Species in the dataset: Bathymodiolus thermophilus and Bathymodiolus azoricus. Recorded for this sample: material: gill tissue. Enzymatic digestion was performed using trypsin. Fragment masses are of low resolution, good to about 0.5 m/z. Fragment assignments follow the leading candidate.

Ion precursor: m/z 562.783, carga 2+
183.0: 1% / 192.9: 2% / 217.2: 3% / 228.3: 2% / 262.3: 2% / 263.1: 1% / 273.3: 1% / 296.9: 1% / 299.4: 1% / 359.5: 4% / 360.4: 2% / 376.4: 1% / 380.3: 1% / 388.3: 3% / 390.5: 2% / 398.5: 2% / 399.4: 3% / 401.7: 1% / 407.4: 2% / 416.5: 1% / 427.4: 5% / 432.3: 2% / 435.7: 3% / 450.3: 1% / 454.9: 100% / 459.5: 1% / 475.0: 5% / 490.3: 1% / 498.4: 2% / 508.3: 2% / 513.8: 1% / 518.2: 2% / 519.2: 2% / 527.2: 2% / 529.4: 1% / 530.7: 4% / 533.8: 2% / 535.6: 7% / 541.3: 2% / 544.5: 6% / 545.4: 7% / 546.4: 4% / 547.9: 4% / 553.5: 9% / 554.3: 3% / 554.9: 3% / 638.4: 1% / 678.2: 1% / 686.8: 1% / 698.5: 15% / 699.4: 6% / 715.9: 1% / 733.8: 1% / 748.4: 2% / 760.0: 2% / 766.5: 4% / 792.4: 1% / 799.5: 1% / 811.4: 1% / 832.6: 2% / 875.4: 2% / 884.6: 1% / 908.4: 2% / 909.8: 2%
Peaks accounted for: 262.3 = y2; 359.5 = y3; 698.5 = y6; 454.9 = y8^2; 217.2 = b2; 427.4 = b4; 766.5 = b7; 748.4 = b7-H2O; 399.4 = a4; 553.5 = precursor-H2O^2; 699.4 = y6 isotope
Sequence: TDPLPNQPDK
Match confidence: almost certain, 99%
Mods: none; Chemical formula: C48H77N13O18; Explained intensity: 58%; Cleavages seen: 4 of 9; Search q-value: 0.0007; Measured neutral mass: 1123.551 Da